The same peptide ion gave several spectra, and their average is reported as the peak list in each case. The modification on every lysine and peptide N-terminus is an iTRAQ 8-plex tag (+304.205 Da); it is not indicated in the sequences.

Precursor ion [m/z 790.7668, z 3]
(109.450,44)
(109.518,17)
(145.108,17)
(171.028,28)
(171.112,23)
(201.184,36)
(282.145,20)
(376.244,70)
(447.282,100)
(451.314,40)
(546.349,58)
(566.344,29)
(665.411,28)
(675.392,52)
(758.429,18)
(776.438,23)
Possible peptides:
#1 AAVETVEPTTDSSIVDK, probability 99%
Mods: only the fixed ones
Calculated monoisotopic mass: 2369.2787 Da
Matched intensity: 73%
Cleavages seen: 8 of 16
Source protein: Transketolase-1, chloroplastic (TKL-1, Q8RWV0)
Location: 67-83
Organism: Arabidopsis thaliana
Stretches of unproven order: V6-I14
Ion assignments:
(109.450,44) ?
(109.518,17) ?
(145.108,17) ?
(171.028,28) ?
(171.112,23) internal AV
(201.184,36) ?
(282.145,20) ?
(376.244,70) b1
(447.282,100) b2
(451.314,40) y1
(546.349,58) b3
(566.344,29) y2
(665.411,28) y3
(675.392,52) b4
(758.429,18) b5-18
(776.438,23) b5

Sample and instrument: The sample is from Arabidopsis thaliana. Fragmentation technique: HCD.